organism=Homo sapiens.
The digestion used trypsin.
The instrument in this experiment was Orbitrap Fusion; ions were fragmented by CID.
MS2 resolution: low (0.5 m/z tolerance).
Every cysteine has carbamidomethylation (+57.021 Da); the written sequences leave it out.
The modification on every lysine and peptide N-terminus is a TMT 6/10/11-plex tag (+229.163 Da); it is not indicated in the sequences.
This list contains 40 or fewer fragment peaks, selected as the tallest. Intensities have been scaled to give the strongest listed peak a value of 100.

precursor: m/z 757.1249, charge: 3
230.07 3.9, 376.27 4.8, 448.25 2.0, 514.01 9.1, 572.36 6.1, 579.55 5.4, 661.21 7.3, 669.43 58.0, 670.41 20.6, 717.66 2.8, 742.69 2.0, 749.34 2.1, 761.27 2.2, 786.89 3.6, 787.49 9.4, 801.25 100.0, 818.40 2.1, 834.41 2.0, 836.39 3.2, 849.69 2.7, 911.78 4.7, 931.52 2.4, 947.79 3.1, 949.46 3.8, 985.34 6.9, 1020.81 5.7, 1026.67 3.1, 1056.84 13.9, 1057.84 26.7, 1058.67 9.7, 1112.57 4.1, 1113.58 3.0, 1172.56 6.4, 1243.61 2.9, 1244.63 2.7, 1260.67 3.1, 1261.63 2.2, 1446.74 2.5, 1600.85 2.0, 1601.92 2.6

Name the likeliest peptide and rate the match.
AFTSLSLYMKPPVK
Probability: 0.99

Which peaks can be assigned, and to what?
801.25,b10++
669.43,y4
670.41,y4 isotope
514.01,y5++
985.34,y13++
572.36,y3
579.55,y6++
376.27,y1
911.78,y12++
1112.57,b8
949.46,b7
836.39,b6
1026.67,y5
947.79,b13++
1113.58,b8 isotope
1243.61,b9
717.66,y8++
849.69,b11++
1244.63,b9 isotope
931.52,b7-H2O
818.40,b6-H2O
749.34,b5
1600.85,b10
448.25,b2

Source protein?
Laminin subunit alpha-4 (LAMA4, Q16363), residues 857 to 870.